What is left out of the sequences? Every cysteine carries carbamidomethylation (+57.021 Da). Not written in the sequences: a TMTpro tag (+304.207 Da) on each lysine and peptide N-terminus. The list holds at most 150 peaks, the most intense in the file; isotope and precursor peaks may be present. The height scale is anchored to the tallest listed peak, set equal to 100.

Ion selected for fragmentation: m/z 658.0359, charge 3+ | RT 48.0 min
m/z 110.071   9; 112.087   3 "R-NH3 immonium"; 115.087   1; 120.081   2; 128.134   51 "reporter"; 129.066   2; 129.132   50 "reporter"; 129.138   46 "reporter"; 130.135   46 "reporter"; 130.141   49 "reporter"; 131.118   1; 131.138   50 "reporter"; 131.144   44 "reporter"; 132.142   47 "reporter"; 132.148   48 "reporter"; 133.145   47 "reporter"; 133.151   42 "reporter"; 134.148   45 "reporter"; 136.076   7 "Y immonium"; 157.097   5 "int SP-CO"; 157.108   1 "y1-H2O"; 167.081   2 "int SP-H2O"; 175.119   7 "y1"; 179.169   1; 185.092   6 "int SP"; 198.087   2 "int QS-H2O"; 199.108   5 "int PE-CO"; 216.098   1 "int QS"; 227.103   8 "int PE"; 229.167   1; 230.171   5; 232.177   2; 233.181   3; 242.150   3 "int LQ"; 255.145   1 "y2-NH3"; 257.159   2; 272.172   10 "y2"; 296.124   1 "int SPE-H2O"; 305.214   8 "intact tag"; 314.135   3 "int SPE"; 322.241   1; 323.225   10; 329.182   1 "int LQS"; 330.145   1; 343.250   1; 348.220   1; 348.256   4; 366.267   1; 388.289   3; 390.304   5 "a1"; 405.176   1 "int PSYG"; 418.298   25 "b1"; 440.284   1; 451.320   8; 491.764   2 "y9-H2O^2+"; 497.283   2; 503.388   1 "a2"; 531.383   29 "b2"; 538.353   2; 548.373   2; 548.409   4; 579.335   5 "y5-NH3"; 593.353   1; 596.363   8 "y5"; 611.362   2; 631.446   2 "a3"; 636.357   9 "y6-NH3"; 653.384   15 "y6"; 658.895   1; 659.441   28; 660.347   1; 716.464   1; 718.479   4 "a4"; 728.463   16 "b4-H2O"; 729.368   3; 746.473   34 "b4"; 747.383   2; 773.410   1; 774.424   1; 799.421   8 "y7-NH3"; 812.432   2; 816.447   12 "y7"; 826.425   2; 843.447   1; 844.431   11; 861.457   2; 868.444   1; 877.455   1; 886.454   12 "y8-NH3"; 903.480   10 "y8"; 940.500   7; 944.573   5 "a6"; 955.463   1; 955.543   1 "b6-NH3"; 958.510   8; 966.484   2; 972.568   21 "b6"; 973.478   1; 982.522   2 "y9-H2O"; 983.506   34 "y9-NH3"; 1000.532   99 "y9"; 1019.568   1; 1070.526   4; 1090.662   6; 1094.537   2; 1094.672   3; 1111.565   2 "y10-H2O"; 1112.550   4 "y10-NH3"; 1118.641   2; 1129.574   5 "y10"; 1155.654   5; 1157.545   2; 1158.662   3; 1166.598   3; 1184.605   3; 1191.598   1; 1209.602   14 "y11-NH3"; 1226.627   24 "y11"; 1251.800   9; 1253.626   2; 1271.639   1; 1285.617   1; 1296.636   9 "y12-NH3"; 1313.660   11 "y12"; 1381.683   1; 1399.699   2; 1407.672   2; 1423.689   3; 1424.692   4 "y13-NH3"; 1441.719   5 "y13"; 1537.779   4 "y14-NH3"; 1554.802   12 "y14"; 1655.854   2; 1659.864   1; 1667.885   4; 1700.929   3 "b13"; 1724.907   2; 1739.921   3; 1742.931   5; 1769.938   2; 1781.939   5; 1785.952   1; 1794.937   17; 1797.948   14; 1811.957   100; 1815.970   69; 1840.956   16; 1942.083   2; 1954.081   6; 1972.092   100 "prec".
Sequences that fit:
1. LLQSPEPSYGPARPR [near certain, 99%]
Chemical formula: C82[13C]7H143N23[15N]2O25 | Error: -0.2 ppm | Bonds covered: 12 of 14 | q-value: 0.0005 | Source protein: Ras/Rap GTPase-activating protein SynGAP (Syngap1, Q9QUH6) | Residues: 1091-1105 | Species: Rattus norvegicus | Measured neutral mass: 1971.086 Da | Peptide ends: one end was not made by the enzyme

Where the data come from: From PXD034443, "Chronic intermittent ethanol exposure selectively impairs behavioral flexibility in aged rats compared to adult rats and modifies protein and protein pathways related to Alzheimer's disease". Origin (species): Rattus norvegicus. Experimental condition: material: hippocampus; time: aged (70 weeks old at start); tmt mix: ethanol gavage and water gavage rats; fraction: 10. The digesting enzyme was trypsin. The instrument used was Q Exactive HF.